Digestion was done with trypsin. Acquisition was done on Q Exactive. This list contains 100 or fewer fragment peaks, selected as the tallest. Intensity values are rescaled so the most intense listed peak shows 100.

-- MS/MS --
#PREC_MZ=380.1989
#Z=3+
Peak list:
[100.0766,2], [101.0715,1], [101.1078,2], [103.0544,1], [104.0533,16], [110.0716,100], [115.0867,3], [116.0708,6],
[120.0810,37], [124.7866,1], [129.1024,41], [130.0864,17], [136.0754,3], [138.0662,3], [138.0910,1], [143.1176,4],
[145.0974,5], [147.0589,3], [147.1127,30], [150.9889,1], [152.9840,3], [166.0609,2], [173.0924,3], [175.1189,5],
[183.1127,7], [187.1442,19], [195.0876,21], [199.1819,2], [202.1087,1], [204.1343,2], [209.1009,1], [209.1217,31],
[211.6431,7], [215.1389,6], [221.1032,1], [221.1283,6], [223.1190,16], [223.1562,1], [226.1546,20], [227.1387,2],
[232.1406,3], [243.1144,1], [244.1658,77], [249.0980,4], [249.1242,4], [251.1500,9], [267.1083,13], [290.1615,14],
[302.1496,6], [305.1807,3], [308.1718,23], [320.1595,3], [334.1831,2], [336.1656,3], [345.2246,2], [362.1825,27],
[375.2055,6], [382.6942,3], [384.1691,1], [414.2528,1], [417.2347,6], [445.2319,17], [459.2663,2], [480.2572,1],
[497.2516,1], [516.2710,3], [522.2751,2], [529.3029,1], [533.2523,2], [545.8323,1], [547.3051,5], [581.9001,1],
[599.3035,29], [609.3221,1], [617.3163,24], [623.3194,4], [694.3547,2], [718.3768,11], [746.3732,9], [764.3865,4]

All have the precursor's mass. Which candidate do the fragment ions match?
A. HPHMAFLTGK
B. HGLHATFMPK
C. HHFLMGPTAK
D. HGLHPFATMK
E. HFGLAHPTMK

B, sequence HGLHATFMPK. b and y ions matched: 3 for A, 14 for B, 2 for C, 6 for D and 1 for E.

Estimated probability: 0.99
Matched peaks:
- 147.1127: y1
- 244.1658: y2
- 375.2055: y3
- 522.2751: y4
- 623.3194: y5
- 694.3547: y6
- 195.0876: b2
- 308.1718: b3
- 445.2319: b4
- 223.1190: b4++
- 516.2710: b5
- 617.3163: b6
- 764.3865: b7
- 382.6942: b7++
- 129.1024: y1-H2O
- 130.0864: y1-NH3
- 226.1546: y2-H2O
- 227.1387: y2-NH3
- 290.1615: b3-H2O
- 599.3035: b6-H2O
- 746.3732: b7-H2O
- 417.2347: a4
- 145.0974: int(AT-CO)
- 173.0924: int(AT)
- 221.1283: int(TF-CO)
- 223.1562: int(LH-CO)
- 249.1242: int(TF)
- 251.1500: int(LH)
- 302.1496: int(ATF-H2O)
- 320.1595: int(ATF)
- 101.1078: imm. K
- 104.0533: imm. M
- 110.0716: imm. H
- 120.0810: imm. F